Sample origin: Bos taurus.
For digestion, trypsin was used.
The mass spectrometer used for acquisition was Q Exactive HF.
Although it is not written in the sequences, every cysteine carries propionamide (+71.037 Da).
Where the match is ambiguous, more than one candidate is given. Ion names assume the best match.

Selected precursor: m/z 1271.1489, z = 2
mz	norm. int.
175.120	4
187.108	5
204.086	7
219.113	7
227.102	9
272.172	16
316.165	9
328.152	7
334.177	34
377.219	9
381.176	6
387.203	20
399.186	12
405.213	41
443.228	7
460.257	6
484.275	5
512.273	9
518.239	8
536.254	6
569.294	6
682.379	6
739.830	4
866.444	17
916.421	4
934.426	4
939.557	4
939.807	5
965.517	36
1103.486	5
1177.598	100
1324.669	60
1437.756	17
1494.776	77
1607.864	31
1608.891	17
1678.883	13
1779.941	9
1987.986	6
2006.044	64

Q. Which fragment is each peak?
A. y(11) 1177.598, y(14) 1494.776, y(19) 2006.044, y(12) 1324.669, b(4) 405.213, y(9) 965.517, b(3) 334.177, y(15) 1607.864, b(4)-18 387.203, y(13) 1437.756, y(8) 866.444, y(2) 272.172, y(16) 1678.883, int(PETA) 399.186, a(4) 377.219, y(17) 1779.941, int(PE) 227.102, b(3)-18 316.165, int(PETAI) 512.273, b(5)-18 518.239, int(FA) 219.113, int(PET) 328.152, b(5) 536.254, int(PETAIG) 569.294, b(2) 187.108, y(1) 175.120, b(9) 934.426, b(9)-18 916.421

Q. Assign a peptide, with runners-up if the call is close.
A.
- SVFAMPETAIGLFPDVGGGYFLPR - almost certain

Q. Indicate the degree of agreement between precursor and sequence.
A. Theoretical m/z 1271.1460; mass error +2.3 ppm.

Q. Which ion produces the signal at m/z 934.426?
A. The ion at m/z 934.426 is b(9), corresponding to the first 9 residues (SVFAMPETA), charge 1+.

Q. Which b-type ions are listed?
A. b2, b3, b4, b5 and b9.

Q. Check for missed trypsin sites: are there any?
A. No.